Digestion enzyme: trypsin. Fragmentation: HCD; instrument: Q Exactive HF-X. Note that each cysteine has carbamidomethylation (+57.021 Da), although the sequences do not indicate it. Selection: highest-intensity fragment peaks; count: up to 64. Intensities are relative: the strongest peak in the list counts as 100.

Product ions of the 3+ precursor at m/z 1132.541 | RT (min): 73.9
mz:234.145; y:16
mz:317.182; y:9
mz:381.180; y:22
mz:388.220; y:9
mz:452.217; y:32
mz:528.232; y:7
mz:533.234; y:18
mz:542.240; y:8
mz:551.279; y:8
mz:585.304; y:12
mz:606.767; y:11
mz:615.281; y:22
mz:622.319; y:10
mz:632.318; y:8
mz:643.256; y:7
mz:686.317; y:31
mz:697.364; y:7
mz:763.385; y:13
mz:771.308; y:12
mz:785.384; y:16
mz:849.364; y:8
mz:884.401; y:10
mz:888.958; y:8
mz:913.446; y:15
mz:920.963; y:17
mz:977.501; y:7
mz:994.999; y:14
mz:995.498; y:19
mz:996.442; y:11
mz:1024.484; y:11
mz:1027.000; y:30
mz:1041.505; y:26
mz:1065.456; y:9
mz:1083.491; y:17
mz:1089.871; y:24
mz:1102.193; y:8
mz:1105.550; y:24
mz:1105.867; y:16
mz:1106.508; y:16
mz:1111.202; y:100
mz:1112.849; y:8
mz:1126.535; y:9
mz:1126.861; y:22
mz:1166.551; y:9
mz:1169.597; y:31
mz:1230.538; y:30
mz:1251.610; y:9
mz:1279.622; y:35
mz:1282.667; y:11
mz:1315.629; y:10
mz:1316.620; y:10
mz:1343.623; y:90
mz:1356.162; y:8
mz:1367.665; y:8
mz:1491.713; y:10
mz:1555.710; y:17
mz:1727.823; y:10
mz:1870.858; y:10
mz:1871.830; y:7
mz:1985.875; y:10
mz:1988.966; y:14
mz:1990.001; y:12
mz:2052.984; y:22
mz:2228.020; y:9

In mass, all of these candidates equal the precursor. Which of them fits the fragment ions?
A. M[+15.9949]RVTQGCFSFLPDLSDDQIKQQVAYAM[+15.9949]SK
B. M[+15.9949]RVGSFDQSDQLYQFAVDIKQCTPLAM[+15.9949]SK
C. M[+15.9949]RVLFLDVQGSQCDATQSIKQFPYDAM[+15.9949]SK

A = M[+15.9949]RVTQGCFSFLPDLSDDQIKQQVAYAM[+15.9949]SK.

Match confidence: 99%
Fragment matches:
y2: 234.15
y3-CH4SO: 317.18
y3: 381.18
y4-CH4SO: 388.22
y4: 452.22
int. PDLSD: 528.23
b9-H2O 2+: 533.23
b9 2+: 542.24
y5-CH4SO: 551.28
y10 2+: 585.30
b10-H2O 2+: 606.77
y5: 615.28
y6-CH4SO: 622.32
b5: 632.32
int. PDLSDD: 643.26
y6: 686.32
y12-NH3 2+: 697.36
y13 2+: 763.39
y7: 785.38
b7: 849.36
y16-CH4SO 2+: 888.96
y8: 913.45
y16 2+: 920.96
y9-CH4SO: 977.50
y18-CH4SO 2+: 995.00
y18-CH4SO 2+ isotope: 995.50
b8: 996.44
y9-NH3: 1024.48
y18 2+: 1027.00
y9: 1041.51
b9-H2O: 1065.46
parent-CH4SO 3+: 1111.20
parent-H2O 3+: 1126.54
parent-NH3 3+: 1126.86
y10: 1169.60
b10: 1230.54
b11-CH4SO: 1279.62
a11: 1315.63
b11: 1343.62
b13-CH4SO: 1491.71
b13: 1555.71
y15: 1727.82
b16: 1870.86
b17: 1985.88
y18: 2052.98